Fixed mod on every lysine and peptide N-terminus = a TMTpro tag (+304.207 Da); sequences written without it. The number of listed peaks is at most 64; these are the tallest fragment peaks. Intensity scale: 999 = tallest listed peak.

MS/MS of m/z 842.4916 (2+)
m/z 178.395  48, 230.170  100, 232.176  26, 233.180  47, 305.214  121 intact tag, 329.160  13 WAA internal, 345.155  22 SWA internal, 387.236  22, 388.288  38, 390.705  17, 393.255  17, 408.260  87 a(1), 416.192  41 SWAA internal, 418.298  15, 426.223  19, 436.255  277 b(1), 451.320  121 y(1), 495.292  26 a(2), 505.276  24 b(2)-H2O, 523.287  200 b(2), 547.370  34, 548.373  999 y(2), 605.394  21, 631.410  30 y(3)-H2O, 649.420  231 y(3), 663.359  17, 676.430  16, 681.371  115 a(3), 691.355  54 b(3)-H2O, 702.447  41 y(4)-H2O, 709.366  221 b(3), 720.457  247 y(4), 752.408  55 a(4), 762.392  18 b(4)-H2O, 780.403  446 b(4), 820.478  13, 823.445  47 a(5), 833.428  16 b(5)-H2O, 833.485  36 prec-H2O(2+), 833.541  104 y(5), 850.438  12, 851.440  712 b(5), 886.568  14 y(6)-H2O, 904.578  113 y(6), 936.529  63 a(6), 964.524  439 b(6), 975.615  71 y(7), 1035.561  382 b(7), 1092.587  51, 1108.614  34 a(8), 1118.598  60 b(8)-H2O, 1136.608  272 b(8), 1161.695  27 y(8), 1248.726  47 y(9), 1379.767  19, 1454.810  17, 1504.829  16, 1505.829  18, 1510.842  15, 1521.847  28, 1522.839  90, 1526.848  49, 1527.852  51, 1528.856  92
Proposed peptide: MSWAAIATPK
Certainty: 0.99
Not ruled out: none close
Monoisotopic mass: 1682.9675 Da
Precursor mass error: +0.7 ppm
Intensity explained: 86%
Backbone bonds with an ion: 9 of 9
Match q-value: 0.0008
From protein: RNA polymerase II degradation factor 1 (DEF1, P35732)

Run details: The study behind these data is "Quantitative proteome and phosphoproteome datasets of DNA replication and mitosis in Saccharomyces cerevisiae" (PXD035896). The sample was prepared from Saccharomyces cerevisiae. Sample details: strain: W303; material: cells; genotype: wild type; medium: YEPD (yeast extract, peptone, glucose); method: TMT isobaric labelling. Digested with trypsin. Fragmentation technique: HCD.